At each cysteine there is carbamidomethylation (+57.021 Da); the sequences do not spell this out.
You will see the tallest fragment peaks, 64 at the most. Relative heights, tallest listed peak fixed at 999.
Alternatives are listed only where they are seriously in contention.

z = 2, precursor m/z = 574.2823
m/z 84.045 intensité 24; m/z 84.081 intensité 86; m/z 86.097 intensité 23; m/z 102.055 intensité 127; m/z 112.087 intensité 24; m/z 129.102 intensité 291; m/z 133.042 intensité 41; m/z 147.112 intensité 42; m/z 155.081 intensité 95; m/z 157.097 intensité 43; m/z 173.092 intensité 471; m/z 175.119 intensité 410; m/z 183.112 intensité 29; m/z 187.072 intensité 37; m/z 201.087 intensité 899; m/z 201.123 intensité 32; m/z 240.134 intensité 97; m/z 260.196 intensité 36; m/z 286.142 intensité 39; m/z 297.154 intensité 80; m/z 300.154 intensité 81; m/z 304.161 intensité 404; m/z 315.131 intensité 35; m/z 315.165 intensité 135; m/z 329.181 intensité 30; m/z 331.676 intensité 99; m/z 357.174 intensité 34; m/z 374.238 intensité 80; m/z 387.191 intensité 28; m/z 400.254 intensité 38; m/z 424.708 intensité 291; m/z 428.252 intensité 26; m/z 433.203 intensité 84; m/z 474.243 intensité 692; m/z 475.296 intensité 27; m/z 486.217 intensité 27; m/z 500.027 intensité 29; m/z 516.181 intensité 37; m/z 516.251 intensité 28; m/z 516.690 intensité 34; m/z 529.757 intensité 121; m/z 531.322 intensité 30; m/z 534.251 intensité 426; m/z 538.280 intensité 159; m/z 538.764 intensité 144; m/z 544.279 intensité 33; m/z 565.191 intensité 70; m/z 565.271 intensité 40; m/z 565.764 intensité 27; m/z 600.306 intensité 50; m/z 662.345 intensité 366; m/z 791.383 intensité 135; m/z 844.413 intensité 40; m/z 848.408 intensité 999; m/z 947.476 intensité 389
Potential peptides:
- AEVGEKTEER, probability 99%
Elemental formula: C46H78N14O20; Theoretical neutral mass: 1146.5517 Da; Bond coverage: 9 of 9; Source protein: Lamina-associated polypeptide 2, isoforms beta/delta/epsilon/gamma (Tmpo, Q61029); Residues: 328-337; Observed mass: 1146.550 Da
Peaks accounted for: 848.408 is y7 | 201.087 is b2 | 474.243 is y8^2 | 173.092 is a2 | 534.251 is y4 | 175.119 is y1 | 304.161 is y2 | 947.476 is y8 | 662.345 is y5 | 424.708 is y7^2 | 129.102 is VG-CO internal | 538.764 is y9^2 | 791.383 is y6 | 315.165 is GEK internal | 102.055 is imm(E) | 529.757 is y9-H2O^2 | 331.676 is y5^2 | 84.081 is imm(K-NH3) | 433.203 is y3 | 300.154 is b3 | 297.154 is GEK-H2O internal | 157.097 is VG internal | 565.271 is precursor-H2O^2 | 187.072 is GE internal | 357.174 is b4 | 329.181 is a4 | 387.191 is y6-H2O^2 | 565.764 is precursor-NH3^2 | 486.217 is b5 | 112.087 is imm(R-NH3) | 84.045 is imm(E-H2O)

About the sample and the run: Species of origin: Mus musculus. Sample conditions: material: embryonic stem cells. Digest: trypsin. The mass spectrometer was Q Exactive Plus.